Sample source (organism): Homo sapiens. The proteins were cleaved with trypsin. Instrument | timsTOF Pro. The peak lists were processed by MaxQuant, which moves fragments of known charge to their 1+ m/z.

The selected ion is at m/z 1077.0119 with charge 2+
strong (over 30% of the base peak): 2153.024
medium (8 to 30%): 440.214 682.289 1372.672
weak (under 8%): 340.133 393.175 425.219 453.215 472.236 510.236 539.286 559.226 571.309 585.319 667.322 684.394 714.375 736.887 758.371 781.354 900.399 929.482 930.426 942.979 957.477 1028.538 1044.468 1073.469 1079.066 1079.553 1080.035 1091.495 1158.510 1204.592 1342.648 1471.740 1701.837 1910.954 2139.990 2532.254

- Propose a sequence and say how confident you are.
  #1 [Gln->pyro-Glu]-QMPIGGDVPALQLQYDHC[Carbamidomethyl]K - 99%

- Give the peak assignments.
  2153.024 p
1372.672 y11
440.214 PIGGD internal
682.289 b7
453.215 b4
1910.954 y17
1091.495 y8
510.236 b5
781.354 b8
539.286 PIGGDV internal
340.133 b3
559.226 y4
1204.592 y9
1073.469 y8-H2O
1471.740 y12

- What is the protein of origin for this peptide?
  Utrophin (UTRN, P46939), residues 2585 to 2603.

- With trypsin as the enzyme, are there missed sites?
  Missed cleavages: none.